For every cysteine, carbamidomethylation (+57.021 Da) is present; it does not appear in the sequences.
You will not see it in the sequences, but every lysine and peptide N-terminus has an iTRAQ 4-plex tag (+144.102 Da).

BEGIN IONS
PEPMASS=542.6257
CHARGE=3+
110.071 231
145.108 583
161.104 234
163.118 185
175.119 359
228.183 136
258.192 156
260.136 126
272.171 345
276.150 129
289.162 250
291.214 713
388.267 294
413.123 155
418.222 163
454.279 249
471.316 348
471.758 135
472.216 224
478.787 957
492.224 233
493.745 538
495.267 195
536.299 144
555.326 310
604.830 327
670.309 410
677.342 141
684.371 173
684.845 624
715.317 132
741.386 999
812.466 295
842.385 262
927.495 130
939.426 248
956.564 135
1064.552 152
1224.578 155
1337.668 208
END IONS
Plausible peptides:
1) LCHDKETYK (prob. 0.99)
Modified residues: only the fixed ones; Formula: C63[13C]9H116N17[15N]3O20S; Monoisotopic mass: 1624.8608 Da; Precursor mass error: -3.4 ppm; Bonds covered: 8 of 8; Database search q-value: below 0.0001; Source protein: Integral membrane protein 2B (Itm2b, O89051); Taxon: Mus musculus; Stretches of unproven order: none
Ions assigned: 291.214 [y1], 454.279 [y2], 555.326 [y3], 684.371 [y4], 956.564 [y5], 478.787 [y5 2+], 536.299 [y6 2+], 604.830 [y7 2+], 684.845 [y8 2+], 258.192 [b1], 418.222 [b2], 670.309 [b4], 471.758 [b5 2+], 413.123 [int CHD], 110.071 [immonium H], 145.108 [whole tag]

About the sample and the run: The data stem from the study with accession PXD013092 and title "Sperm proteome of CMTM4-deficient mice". In terms of species, the sample is from Mus musculus. Pooled sperm proteins reduced with DTT, alkylated with iodoacetamide, trypsin digested overnight, iTRAQ labelled; analysed on a Q Exactive. Sample details: material: sperm; itraq mix: Cmtm4 knockout and wild type. The protein sample was treated with trypsin for digestion. Instrument for these spectra: Q Exactive.